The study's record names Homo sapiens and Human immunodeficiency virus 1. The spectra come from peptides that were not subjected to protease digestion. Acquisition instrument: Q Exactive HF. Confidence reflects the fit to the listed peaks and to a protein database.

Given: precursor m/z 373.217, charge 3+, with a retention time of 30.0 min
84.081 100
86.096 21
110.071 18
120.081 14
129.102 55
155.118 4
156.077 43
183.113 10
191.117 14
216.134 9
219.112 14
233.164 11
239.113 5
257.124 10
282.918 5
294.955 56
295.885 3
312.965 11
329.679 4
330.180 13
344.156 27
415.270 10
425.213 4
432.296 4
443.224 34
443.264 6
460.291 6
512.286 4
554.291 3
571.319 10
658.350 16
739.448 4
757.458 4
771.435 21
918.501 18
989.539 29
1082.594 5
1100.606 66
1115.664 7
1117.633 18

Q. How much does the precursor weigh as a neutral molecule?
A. The m/z less the proton mass (1.00728), all multiplied by 3, is 1116.629 Da.

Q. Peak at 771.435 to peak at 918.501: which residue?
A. The difference is 147.066, which corresponds to phenylalanine (F), residue mass 147.068.

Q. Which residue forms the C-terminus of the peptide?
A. H (histidine).

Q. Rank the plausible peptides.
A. KAFISKVSTH (99%)

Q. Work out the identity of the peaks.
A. 84.081 immonium K-NH3, 86.096 immonium L/I, 110.071 immonium H, 120.081 immonium F, 156.077 y1, 183.113 b2-NH3, 191.117 internal AF-CO, 216.134 internal SK, 219.112 internal AF, 239.113 y2-H2O, 257.124 y2, 329.679 y6++, 330.180 b3-NH3, 344.156 y3, 425.213 y4-H2O, 432.296 a4, 443.224 y4, 443.264 b4-NH3, 460.291 b4, 554.291 y5-NH3, 571.319 y5, 658.350 y6, 757.458 b7-NH3, 771.435 y7, 918.501 y8, 989.539 y9, 1117.633 precursor

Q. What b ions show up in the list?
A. b4.

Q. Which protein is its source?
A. Protein ecdysoneless homolog (ECD, O95905, Homo sapiens), residues 458 to 467.

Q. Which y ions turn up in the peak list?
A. y1, y2, y3, y4, y5, y6, y7, y8 and y9.

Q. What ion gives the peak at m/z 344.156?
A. m/z 344.156: y3, the last 3 residues (STH), charge 1+.